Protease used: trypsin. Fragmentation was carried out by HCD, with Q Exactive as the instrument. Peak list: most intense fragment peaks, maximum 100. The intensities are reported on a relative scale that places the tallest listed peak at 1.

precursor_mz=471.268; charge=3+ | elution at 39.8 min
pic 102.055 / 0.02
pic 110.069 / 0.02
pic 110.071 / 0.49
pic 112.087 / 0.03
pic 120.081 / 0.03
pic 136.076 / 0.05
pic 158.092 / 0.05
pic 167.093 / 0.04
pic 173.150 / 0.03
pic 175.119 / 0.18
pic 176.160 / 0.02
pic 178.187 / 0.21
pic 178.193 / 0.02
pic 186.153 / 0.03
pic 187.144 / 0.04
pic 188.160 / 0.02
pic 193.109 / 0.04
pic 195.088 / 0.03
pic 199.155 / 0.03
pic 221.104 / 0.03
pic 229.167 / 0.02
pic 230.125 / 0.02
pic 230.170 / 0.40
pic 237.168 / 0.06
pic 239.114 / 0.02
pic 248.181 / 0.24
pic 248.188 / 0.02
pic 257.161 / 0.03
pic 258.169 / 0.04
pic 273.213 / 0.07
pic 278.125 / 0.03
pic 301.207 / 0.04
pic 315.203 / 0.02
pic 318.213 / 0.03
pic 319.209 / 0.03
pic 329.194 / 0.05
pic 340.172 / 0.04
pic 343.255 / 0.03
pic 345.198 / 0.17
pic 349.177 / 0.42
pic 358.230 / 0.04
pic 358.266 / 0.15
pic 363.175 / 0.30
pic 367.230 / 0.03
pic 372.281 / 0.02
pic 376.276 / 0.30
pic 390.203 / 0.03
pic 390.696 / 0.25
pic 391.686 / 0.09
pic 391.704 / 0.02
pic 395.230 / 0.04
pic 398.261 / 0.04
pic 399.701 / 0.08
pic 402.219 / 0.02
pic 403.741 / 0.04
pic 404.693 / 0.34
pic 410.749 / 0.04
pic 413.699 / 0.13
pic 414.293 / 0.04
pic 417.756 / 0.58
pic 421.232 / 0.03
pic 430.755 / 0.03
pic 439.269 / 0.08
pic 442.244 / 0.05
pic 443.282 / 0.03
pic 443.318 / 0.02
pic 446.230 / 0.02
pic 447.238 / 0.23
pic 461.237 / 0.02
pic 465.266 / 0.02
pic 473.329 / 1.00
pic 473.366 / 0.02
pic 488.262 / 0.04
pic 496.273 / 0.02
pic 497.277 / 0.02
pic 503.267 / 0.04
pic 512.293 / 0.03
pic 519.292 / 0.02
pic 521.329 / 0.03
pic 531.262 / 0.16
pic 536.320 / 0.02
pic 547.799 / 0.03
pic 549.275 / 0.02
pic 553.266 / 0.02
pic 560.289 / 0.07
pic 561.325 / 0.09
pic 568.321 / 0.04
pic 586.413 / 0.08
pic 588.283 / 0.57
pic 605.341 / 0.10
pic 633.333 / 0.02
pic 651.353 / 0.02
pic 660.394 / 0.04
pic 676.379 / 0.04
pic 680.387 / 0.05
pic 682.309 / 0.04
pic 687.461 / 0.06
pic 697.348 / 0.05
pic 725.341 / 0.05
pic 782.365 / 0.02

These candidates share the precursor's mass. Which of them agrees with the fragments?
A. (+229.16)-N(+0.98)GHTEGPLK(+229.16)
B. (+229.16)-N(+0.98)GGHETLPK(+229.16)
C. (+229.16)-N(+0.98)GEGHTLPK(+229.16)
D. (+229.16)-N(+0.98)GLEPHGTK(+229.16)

C - (+229.16)-N(+0.98)GEGHTLPK(+229.16). Matching the b and y ions to the spectrum gives 5 for A, 10 for B, 12 for C and 3 for D.

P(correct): 0.99
Assigned peaks: 102.055 is imm. E, 110.071 is imm. H, 167.093 is internal GH-CO, 195.088 is internal GH, 221.104 is internal HT-H2O, 230.170 is whole tag, 237.168 is y2²⁺, 239.114 is internal HT, 345.198 is b1, 358.266 is y1-H2O, 363.175 is b5²⁺, 376.276 is y1, 402.219 is b2, 404.693 is b6-H2O²⁺, 413.699 is b6²⁺, 461.237 is b7-H2O²⁺, 465.266 is prec-H2O³⁺, 473.329 is y2, 503.267 is a3, 531.262 is b3, 560.289 is a4, 586.413 is y3, 588.283 is b4, 687.461 is y4, 697.348 is a5, 725.341 is b5